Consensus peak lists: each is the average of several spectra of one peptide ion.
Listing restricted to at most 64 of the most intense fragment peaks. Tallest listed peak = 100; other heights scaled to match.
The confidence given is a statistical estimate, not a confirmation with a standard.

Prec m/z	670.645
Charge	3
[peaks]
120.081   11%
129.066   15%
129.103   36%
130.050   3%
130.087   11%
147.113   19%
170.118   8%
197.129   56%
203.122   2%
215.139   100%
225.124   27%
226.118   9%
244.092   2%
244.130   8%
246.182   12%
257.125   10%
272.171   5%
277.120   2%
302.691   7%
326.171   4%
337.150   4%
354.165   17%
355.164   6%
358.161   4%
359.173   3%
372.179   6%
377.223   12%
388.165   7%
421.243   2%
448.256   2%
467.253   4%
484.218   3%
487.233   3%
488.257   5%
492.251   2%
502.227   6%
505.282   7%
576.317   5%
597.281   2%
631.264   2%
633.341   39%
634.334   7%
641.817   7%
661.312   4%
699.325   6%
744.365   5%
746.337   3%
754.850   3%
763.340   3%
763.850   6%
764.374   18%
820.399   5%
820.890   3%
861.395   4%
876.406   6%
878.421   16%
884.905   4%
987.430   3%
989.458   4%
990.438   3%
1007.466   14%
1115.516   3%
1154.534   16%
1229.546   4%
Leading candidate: E[Glu->pyro-Glu]IELEDKFEN[Deamidated]M[Oxidation]GAQMVK - firm
Formula: C86H136N20O31S2 | Share of listed intensity explained: 52% | Bonds covered: 9 of 16 | Taxon: Escherichia coli
Assigned peaks:
147.113 → y1
246.182 → y2
377.223 → y3
505.282 → y4
576.317 → y5
633.341 → y6
225.124 → b2
354.165 → b3
467.253 → b4
129.103 → y1-H2O
130.087 → y1-NH3
488.257 → y4-NH3
197.129 → a2
326.171 → a3
129.066 → int(GA)
244.130 → int(DK)
257.125 → int(GAQ)
277.120 → int(FE)
358.161 → int(LED)
359.173 → int(QMV)
372.179 → int(ELE)
388.165 → int(GAQM)
120.081 → imm F
355.164 → b3 isotope
634.334 → y6 isotope

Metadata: Organism: Escherichia coli. Peptides were fragmented with HCD.